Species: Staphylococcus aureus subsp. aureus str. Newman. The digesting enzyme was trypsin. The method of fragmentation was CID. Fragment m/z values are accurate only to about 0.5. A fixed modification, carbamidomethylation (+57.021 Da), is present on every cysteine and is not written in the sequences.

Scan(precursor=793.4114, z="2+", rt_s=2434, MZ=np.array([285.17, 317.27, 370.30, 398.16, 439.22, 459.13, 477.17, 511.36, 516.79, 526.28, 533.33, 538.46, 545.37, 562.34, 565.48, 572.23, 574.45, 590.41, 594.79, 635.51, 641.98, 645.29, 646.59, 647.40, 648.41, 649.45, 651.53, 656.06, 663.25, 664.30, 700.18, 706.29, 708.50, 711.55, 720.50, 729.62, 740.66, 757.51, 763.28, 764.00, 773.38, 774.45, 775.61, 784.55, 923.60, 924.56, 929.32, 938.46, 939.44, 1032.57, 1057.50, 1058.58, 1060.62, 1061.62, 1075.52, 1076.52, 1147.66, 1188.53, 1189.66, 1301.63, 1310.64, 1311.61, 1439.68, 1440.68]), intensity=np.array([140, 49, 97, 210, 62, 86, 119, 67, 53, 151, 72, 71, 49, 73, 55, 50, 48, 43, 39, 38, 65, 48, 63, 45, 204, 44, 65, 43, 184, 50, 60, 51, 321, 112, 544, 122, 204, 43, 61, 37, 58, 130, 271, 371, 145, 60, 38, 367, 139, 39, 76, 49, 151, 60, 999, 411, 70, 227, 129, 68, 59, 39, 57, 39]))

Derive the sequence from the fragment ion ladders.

The precursor has m/z 793.4114 and charge 2+, which gives a neutral mass of 1584.808 Da.

y series, reading in from the C-terminus, initial value water plus a proton (19.018):
y ion 439.22: +420.20 = an open gap
y ion 526.28: +87.06 = S
y ion 663.25: +136.97 = H
y ion 938.46: +275.21 = a gap, perhaps C(+57.02) + D, or F + K/Q, or K/Q + M(+15.99)
y ion 1075.52: +137.06 = H
y ion 1188.53: +113.01 = L/I
y ion 1301.63: +113.10 = L/I
Final y -> MH+: 284.19 = a gap, perhaps F + H, or H + M(+15.99), or K/Q + R

Beginning at a proton (1.007), read the b ions from the N-terminus:
b ion 285.17: +284.16 = a gap, perhaps F + H, or H + M(+15.99), or K/Q + R
b ion 511.36: +226.19 = a gap, perhaps E + P, or L/I + L/I
b ion 648.41: +137.05 = H
b ion 923.60: +275.19 = a gap, perhaps C(+57.02) + D, or F + K/Q, or K/Q + M(+15.99)
b ion 1060.62: +137.02 = H
b ion 1147.66: +87.04 = S
b ion 1310.64: +162.98 = Y
b ion 1439.68: +129.04 = E
From the last b ion to the whole peptide (MH+ - H2O): 128.12 = K/Q

The steps fix {284.16}LLH{275.19}HSYE(K/Q), where a mass stands for residues that they leave open. Any L could be I.

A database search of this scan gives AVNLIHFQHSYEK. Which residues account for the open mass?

284.16: AVN, 284.148 by calculation
275.19: FQ, 275.127 by calculation
Calculated mass 1584.805 Da; observed 1584.808 Da.

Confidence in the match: 99%
Ion assignments: 285.17: b(3); 370.30: a(4); 398.16: b(4) or b(7)++; 439.22: y(3); 511.36: b(5); 526.28: y(4); 538.46: y(8)++; 594.79: y(9)++; 645.29: y(5)-H2O; 648.41: b(6); 649.45: b(6) isotope; 651.53: y(10)++; 663.25: y(5); 664.30: y(5) isotope; 708.50: y(11)++; 711.55: b(12)-H2O++; 720.50: b(12)++; 773.38: y(6)-H2O; 774.45: y(6)-NH3; 784.55: precursor-H2O++; 923.60: b(8); 924.56: b(8) isotope; 938.46: y(7); 939.44: y(7) isotope; 1032.57: a(9); 1057.50: y(8)-H2O; 1060.62: b(9); 1061.62: b(9) isotope; 1075.52: y(8); 1076.52: y(8) isotope; 1147.66: b(10); 1188.53: y(9); 1189.66: y(9) isotope; 1301.63: y(10); 1310.64: b(11); 1311.61: b(11) isotope; 1439.68: b(12); 1440.68: b(12) isotope